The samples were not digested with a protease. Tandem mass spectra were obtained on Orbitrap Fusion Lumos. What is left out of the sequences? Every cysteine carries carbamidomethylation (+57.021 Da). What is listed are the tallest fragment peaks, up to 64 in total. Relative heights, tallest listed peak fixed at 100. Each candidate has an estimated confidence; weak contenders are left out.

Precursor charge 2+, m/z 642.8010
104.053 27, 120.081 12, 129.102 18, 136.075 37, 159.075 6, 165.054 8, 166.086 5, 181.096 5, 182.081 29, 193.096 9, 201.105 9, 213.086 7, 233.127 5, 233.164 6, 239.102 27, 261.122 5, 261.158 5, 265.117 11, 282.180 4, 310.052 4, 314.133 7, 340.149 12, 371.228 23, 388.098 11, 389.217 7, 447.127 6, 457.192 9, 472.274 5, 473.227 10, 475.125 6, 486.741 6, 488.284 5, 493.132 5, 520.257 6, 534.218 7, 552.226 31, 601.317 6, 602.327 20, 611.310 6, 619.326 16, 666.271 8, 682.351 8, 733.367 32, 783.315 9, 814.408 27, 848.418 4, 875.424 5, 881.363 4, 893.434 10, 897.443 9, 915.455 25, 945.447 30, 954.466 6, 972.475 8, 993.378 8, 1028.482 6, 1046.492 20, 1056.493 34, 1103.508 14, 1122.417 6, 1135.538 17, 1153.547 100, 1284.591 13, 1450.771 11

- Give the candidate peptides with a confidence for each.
  MPYKVNPDTGY
Confidence: 99%

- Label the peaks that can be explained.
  [(1153.547, "y10+"), (136.075, "imm. Y"), (1056.493, "y9+"), (733.367, "b6+"), (552.226, "y5+"), (945.447, "b8+"), (182.081, "y1+"), (239.102, "y2+"), (104.053, "imm. M"), (1046.492, "b9+"), (602.327, "internal PYKVN"), (1135.538, "y10-H2O+"), (619.326, "b5+"), (1103.508, "b10+"), (1284.591, "precursor+"), (340.149, "y3+"), (473.227, "b8++"), (893.434, "y8+"), (201.105, "a2+"), (666.271, "y6+"), (389.217, "internal PYK"), (534.218, "y5-H2O+"), (213.086, "internal PD"), (314.133, "internal PDT"), (520.257, "b4+"), (1028.482, "b9-H2O+"), (601.317, "b5-H2O+"), (159.075, "internal TG"), (488.284, "internal PYKV"), (233.127, "internal PY-CO"), (261.122, "internal PY"), (875.424, "y8-H2O+")]

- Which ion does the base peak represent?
  At m/z 1153.547 the ion is y10+, which denotes the last 10 residues (PYKVNPDTGY), charge 1+.

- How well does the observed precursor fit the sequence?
  From the calculated m/z, 642.8001, an error of +1.4 ppm follows.